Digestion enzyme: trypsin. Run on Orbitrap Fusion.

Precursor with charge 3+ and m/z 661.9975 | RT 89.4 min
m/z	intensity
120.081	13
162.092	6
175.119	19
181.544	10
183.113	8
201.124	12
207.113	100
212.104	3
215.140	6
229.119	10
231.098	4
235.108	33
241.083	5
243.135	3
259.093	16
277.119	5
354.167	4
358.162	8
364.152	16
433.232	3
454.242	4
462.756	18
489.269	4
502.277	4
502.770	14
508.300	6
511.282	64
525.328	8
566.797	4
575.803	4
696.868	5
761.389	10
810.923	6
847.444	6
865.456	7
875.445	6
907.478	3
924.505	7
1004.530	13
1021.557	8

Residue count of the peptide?
17 residues long.

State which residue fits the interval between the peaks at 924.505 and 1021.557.
With a residue mass of 97.053, proline (P) matches the gap of 97.052.

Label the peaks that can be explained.
175.119 y1
525.328 y4
924.505 y8
462.756 y8 2+
1021.557 y9
511.282 y9 2+
575.803 y10 2+
696.868 y12 2+
761.389 y13 2+
810.923 y14 2+
875.445 y15 2+
235.108 b2
364.152 b3
508.300 y4-NH3
907.478 y8-NH3
454.242 y8-NH3 2+
1004.530 y9-NH3
502.277 y9-H2O 2+
502.770 y9-NH3 2+
566.797 y10-H2O 2+
207.113 a2
201.124 EV-CO internal
212.104 PN internal
215.140 EI-CO internal
229.119 EV internal
231.098 EE-CO internal
241.083 EE-H2O internal
243.135 EI internal
259.093 EE internal
277.119 FE internal
358.162 EVE internal
120.081 F immonium

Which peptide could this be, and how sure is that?
SFEVEEIEPPNSTPPRR
Confidence: 99%

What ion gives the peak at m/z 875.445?
m/z 875.445 is labelled y15 2+, which refers to the last 15 residues (EVEEIEPPNSTPPRR), charge 2+.

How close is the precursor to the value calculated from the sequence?
The expected m/z is 661.9972, making the error +0.5 ppm.

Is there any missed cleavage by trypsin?
Number missed: 1, directly after R16.

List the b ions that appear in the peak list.
b2 and b3.